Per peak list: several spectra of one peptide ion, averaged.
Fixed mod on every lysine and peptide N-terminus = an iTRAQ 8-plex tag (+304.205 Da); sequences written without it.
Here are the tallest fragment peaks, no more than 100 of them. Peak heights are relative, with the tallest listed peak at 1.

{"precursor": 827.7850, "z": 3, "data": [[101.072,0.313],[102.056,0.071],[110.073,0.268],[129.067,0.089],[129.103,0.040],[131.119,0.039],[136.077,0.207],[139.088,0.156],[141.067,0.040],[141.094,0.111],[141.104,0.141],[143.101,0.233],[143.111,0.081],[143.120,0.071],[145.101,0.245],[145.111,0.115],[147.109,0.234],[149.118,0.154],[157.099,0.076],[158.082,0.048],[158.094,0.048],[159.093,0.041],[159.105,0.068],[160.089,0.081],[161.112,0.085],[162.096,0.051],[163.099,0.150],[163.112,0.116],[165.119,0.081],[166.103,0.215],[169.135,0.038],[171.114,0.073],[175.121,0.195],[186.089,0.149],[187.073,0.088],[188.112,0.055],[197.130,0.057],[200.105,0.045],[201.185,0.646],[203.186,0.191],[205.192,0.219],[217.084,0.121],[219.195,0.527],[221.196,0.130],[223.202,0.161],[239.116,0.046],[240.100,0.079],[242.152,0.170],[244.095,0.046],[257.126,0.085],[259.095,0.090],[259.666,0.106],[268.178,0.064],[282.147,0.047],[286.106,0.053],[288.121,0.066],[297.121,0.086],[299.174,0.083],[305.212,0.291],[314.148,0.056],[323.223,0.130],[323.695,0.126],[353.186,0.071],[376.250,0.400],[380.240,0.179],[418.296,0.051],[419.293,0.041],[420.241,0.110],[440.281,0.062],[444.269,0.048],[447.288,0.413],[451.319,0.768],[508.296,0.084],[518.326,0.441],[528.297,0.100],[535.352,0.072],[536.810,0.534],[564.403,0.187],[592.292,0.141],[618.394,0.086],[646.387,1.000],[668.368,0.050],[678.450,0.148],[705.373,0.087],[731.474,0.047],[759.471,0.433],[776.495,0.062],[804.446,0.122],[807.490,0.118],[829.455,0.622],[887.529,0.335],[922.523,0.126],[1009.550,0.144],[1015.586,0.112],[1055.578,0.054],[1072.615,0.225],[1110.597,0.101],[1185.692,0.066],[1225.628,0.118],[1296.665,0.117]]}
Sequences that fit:
1. AAAQLQQGLADTSDENLK - 99%
Formula: C91[13C]14H177N29[15N]2O37; Intensity explained: 42%; Cleavages seen: 17 of 17; Source protein: Ancillary SecYEG translocon subunit (yfgM, P76576); Species: Escherichia coli; Order not shown by the fragments: none
Matched peaks:
101.072: imm Q
102.056: imm E
242.152: GLA internal
288.121: ADT internal
299.174: QGL internal
305.212: whole tag
314.148: QQG internal
376.250: b1
419.293: a2
447.288: b2
451.319: y1
518.326: b3
564.403: y2
618.394: a4
646.387: b4
678.450: y3
705.373: y10(2+)
731.474: a5
759.471: b5
807.490: y4
887.529: b6
922.523: y5
1009.550: y6
1015.586: b7
1055.578: b8-17
1072.615: b8
1110.597: y7
1185.692: b9
1225.628: y8
1296.665: y9

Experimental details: Biological source: Escherichia coli. Fragmentation mode: HCD.